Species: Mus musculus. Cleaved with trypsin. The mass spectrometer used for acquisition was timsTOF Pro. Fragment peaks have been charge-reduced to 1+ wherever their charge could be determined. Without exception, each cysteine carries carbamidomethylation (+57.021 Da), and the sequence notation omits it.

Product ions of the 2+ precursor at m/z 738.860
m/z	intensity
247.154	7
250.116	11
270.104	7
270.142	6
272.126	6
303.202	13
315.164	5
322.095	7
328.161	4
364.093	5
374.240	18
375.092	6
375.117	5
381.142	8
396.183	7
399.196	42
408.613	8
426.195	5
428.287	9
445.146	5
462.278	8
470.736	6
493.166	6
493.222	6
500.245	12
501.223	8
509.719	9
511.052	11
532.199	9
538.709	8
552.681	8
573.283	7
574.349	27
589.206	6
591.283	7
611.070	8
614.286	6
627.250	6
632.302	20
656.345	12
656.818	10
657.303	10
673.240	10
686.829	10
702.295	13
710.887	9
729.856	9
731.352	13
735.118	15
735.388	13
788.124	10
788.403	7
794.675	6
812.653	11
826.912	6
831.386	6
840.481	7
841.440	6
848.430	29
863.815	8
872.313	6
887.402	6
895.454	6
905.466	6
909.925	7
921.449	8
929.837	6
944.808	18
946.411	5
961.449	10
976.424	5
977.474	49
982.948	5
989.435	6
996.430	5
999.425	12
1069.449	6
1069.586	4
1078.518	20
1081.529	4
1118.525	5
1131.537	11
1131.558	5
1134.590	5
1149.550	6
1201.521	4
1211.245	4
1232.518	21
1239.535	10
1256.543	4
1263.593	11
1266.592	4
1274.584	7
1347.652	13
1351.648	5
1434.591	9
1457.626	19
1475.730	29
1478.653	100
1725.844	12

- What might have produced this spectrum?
  NVNATENCISAVGK - 99%

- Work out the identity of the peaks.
  303.202 = y3, 315.164 = internal-SAVG, 328.161 = b3, 374.240 = y4, 399.196 = b4, 500.245 = b5, 574.349 = y6, 632.302 = y12^2, 729.856 = prec-H2O^2, 848.430 = y8, 977.474 = y9, 999.425 = b9-NH3, 1078.518 = y10, 1131.537 = y11-H2O, 1149.550 = y11, 1256.543 = b12-NH3, 1263.593 = y12